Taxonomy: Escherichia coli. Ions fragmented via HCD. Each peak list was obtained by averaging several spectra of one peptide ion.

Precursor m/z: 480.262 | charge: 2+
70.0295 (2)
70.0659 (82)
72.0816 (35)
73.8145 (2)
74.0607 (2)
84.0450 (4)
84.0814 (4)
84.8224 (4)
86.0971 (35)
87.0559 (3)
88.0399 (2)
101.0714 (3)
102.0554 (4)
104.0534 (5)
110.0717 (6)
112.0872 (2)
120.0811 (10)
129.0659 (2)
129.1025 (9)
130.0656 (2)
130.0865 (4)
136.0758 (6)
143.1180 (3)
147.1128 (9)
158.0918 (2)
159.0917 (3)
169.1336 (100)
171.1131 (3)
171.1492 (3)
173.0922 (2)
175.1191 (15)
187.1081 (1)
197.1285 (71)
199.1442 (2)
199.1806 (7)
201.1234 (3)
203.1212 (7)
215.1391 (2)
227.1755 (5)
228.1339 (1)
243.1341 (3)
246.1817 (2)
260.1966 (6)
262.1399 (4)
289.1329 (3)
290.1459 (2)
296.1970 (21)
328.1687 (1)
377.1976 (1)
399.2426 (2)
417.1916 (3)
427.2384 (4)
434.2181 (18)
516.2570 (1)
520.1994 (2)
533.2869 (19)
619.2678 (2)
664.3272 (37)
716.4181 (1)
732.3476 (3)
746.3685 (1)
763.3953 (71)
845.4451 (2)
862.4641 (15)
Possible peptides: {"PVVMVGAMR": 0.99}
Monoisotopic mass: 958.5092 Da; Backbone bonds with an ion: 7 of 8; Protein's organism: Escherichia coli; Residues whose order the peaks leave open: A7-M8
Labelled peaks:
70.0295 (2) n/a
70.0659 (82) P immonium
72.0816 (35) V immonium
73.8145 (2) n/a
74.0607 (2) n/a
84.0450 (4) n/a
84.0814 (4) n/a
84.8224 (4) n/a
86.0971 (35) n/a
87.0559 (3) n/a
88.0399 (2) n/a
101.0714 (3) int(GA-CO)
102.0554 (4) n/a
104.0534 (5) M immonium
110.0717 (6) n/a
112.0872 (2) R-NH3 immonium
120.0811 (10) n/a
129.0659 (2) int(GA)
129.1025 (9) n/a
130.0656 (2) n/a
130.0865 (4) n/a
136.0758 (6) n/a
143.1180 (3) n/a
147.1128 (9) n/a
158.0918 (2) y1-NH3+
159.0917 (3) n/a
169.1336 (100) a2+
171.1131 (3) n/a
171.1492 (3) int(VV-CO)
173.0922 (2) n/a
175.1191 (15) y1+
187.1081 (1) n/a
197.1285 (71) b2+
199.1442 (2) int(VV)
199.1806 (7) n/a
201.1234 (3) n/a
203.1212 (7) n/a
215.1391 (2) n/a
227.1755 (5) n/a
228.1339 (1) int(VGA)
243.1341 (3) n/a
246.1817 (2) n/a
260.1966 (6) n/a
262.1399 (4) n/a
289.1329 (3) y2-NH3+
290.1459 (2) n/a
296.1970 (21) b3+
328.1687 (1) n/a
377.1976 (1) y3+
399.2426 (2) a4+
417.1916 (3) y4-NH3+
427.2384 (4) b4+
434.2181 (18) y4+
516.2570 (1) y5-NH3+
520.1994 (2) n/a
533.2869 (19) y5+
619.2678 (2) n/a
664.3272 (37) y6+
716.4181 (1) n/a
732.3476 (3) n/a
746.3685 (1) y7-NH3+
763.3953 (71) y7+
845.4451 (2) y8-NH3+
862.4641 (15) y8+